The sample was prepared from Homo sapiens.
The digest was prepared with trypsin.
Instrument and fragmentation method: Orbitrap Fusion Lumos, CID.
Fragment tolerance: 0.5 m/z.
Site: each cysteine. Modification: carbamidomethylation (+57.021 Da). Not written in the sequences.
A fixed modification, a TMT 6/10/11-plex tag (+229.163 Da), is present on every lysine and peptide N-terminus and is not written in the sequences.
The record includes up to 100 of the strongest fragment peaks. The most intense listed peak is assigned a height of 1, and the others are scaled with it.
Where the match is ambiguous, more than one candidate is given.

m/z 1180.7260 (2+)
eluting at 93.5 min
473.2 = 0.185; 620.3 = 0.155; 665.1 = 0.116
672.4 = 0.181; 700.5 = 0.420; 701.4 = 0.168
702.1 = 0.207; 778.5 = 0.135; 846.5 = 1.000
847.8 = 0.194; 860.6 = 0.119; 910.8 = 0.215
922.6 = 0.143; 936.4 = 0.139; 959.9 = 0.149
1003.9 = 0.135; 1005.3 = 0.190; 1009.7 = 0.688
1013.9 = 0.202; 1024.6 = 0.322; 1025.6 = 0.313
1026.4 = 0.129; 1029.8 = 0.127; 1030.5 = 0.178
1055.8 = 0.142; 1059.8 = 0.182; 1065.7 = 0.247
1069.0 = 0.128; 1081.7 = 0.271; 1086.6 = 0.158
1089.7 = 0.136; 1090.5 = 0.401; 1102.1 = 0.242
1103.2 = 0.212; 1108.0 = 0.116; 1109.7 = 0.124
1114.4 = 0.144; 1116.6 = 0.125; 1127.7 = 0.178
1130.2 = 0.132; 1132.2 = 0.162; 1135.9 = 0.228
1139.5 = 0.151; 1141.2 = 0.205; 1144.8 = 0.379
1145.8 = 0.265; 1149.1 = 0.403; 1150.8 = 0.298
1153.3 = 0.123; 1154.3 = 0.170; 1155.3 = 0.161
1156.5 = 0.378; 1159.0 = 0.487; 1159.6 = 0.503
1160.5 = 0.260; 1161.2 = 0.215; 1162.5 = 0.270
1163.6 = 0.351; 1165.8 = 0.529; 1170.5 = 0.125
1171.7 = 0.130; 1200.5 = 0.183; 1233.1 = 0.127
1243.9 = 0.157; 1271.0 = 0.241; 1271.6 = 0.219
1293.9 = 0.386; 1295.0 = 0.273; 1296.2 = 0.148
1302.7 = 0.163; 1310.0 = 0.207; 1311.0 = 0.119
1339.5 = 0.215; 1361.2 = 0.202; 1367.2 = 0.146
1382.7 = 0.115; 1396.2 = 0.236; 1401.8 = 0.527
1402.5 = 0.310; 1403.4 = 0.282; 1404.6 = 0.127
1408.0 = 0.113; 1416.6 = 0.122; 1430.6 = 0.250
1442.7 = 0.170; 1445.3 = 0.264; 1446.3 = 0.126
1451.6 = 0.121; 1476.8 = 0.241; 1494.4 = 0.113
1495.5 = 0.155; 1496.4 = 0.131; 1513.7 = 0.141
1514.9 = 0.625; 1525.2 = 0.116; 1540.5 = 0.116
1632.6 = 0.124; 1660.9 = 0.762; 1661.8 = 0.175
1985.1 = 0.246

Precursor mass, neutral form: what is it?
The neutral mass is 2359.437 Da, from (m/z − 1.00728) × 2.

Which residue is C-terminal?
Lysine, symbol K.

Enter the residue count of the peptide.
The peptide is 14 residues long.

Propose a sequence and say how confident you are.
LKPEYLQALPEMLK 99%

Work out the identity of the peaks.
846.5 (y5) | 1660.9 (y12) | 1009.7 (y13^2+) | 1514.9 (b9) | 1401.8 (b8) | 700.5 (b2) | 1985.1 (b13) | 1271.6 (y9) | 1030.5 (y7) | 1661.8 (y12 13C) | 701.4 (b2 13C) | 620.3 (y3) | 1089.7 (b5) | 1171.7 (precursor-H2O^2+)

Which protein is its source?
Glutathione S-transferase Mu 2 (GSTM2, P28161), residues 123 to 136.

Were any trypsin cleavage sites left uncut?
Count: 0.

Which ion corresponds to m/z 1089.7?
m/z 1089.7 represents b5, namely the first 5 residues (LKPEY), charge 1+.